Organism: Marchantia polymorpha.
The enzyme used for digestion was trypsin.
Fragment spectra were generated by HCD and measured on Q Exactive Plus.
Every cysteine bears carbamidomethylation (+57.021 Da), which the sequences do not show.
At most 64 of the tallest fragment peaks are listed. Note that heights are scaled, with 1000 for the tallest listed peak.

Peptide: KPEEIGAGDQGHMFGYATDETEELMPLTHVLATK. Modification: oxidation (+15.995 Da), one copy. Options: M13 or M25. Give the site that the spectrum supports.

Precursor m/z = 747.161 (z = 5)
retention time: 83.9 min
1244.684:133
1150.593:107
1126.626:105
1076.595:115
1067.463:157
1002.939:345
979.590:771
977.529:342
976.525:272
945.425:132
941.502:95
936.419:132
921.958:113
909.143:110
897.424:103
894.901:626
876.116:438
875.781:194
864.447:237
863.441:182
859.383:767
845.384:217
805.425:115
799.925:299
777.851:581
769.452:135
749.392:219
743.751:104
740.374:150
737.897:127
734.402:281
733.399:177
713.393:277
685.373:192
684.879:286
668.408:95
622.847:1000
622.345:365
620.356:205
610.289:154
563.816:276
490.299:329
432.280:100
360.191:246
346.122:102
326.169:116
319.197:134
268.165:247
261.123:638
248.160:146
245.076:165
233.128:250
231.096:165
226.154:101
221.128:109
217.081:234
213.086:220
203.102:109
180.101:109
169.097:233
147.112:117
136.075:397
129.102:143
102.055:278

M25 accounts for b15++ at 777.851, b16++ at 859.383 and b17++ at 894.901, which M13 cannot do. Localized to M25: KPEEIGAGDQGHMFGYATDETEELM(+15.99)PLTHVLATK.

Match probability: 0.99
Annotated peaks: 979.590 y9, 859.383 b16++, 894.901 b17++, 777.851 b15++, 136.075 imm. Y, 1002.939 b19++, 490.299 y9++, 799.925 y14++, 684.879 y12++, 102.055 imm. E, 563.816 y10++, 864.447 y15++, 217.081 internal TD, 169.097 b3-H2O++, 213.086 internal ET-H2O, 620.356 y11++, 245.076 internal DE, 231.096 internal ET, 1067.463 b20++, 610.289 b12++, 248.160 y2, 129.102 y1-H2O, 769.452 y7, 319.197 y3, 945.425 b18++, 936.419 b18-H2O++, 147.112 y1, 921.958 y16++, 203.102 internal ET-CO, 1126.626 y10, 743.751 precursor-NH3^5, 897.424 b9, 346.122 internal TDE, 226.154 b2, 432.280 y4, 668.408 y6